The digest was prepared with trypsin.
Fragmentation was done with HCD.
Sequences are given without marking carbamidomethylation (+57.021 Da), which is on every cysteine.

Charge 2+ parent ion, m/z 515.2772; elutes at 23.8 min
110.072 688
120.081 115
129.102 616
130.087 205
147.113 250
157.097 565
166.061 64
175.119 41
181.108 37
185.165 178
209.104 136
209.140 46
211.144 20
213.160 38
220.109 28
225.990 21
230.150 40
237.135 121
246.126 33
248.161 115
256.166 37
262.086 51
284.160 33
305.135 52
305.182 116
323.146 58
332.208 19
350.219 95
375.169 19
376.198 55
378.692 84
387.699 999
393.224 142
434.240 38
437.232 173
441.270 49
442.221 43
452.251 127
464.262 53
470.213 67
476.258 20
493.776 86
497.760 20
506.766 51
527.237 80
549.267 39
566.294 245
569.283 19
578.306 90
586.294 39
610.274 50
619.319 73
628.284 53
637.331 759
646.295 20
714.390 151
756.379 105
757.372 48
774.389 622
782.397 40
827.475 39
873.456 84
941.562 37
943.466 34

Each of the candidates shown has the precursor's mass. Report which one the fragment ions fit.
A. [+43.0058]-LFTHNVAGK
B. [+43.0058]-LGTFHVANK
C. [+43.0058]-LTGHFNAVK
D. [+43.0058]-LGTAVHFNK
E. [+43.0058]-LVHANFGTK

The answer is [+43.0058]-LVHANFGTK, option E. In terms of matched b and y ions, the counts are 5 for A, 5 for B, 5 for C, 5 for D and 17 for E.

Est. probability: 90%
Peak identities:
387.699: y7(2+)
637.331: y6
110.072: immonium H
774.389: y7
129.102: a1
157.097: b1
147.113: y1
566.294: y5
130.087: y1-NH3
437.232: y8(2+)
393.224: b3
209.104: int HA
452.251: y4
237.135: int VH
305.182: y3
120.081: immonium F
248.161: y2
756.379: y7-H2O
578.306: b5
378.692: y7-H2O(2+)
873.456: y8
619.319: y6-H2O
470.213: int HANF
323.146: int HAN
464.262: b4
506.766: prec-NH3(2+)
209.140: int VH-CO
442.221: b8(2+)
782.397: b7
230.150: y2-H2O
549.267: y5-NH3
434.240: y4-H2O
256.166: b2
181.108: int HA-CO